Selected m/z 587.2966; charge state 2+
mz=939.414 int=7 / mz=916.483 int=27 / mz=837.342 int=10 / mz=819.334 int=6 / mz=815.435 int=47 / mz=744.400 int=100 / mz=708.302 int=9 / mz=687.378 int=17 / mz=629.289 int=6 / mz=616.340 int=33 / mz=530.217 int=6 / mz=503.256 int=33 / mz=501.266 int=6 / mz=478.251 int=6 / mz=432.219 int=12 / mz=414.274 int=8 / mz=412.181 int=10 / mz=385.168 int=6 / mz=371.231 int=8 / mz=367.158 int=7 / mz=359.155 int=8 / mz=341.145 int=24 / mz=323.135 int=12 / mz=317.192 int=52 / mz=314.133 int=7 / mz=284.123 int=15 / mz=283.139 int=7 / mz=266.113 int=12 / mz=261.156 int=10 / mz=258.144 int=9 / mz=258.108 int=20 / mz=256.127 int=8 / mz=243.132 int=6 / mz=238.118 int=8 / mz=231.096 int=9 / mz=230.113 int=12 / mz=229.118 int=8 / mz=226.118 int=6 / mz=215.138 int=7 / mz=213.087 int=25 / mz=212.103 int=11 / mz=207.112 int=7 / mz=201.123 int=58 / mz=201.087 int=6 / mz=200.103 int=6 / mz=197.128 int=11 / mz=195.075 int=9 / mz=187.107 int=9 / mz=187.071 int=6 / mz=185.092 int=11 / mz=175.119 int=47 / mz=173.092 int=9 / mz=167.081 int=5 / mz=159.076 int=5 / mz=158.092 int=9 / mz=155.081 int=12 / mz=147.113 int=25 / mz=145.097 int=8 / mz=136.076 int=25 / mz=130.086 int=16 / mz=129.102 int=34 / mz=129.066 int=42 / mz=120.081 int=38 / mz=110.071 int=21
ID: GAETAGALADAAR (near certain, 99%)
Modifications: none | Elemental formula: C47H80N16O19 | Precursor mass error: +0.1 ppm | Bonds covered: 10 of 12 | Measured neutral mass: 1172.579 Da | Residues the ladder does not order: G1-A2
Peak labels: y8 744.400; y3 317.192; y9 815.435; y1 175.119; b2 129.066; y6 616.340; y5 503.256; y10 916.483; int. ET-H2O 213.087; b4-H2O 341.145; b3 258.108; y7 687.378; y4 432.219; a3 230.113; int. TA-H2O 155.081; b5-H2O 412.181; int. TA 173.092; int. ET 231.096; y1-NH3 158.092; b4 359.155; int. TA-CO 145.097; int. AGA 200.103; int. AD 187.071; int. AE 201.087; int. AD-CO 159.076

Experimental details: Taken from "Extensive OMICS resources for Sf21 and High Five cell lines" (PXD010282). The study covers Spodoptera frugiperda and Trichoplusia ni. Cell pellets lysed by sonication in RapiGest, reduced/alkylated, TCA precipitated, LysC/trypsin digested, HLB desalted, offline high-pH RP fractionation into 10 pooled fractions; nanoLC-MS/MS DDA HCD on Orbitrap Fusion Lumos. Experimental condition: strain: Sf21; material: cells; extract: tryptic peptides, high pH reversed-phase prefractionated; method: MaxQuant Andromeda peak list, HCD FTMS. Cleavage enzyme: trypsin. Multiply charged fragments may be listed at their singly charged m/z, since the data were charge-deconvoluted.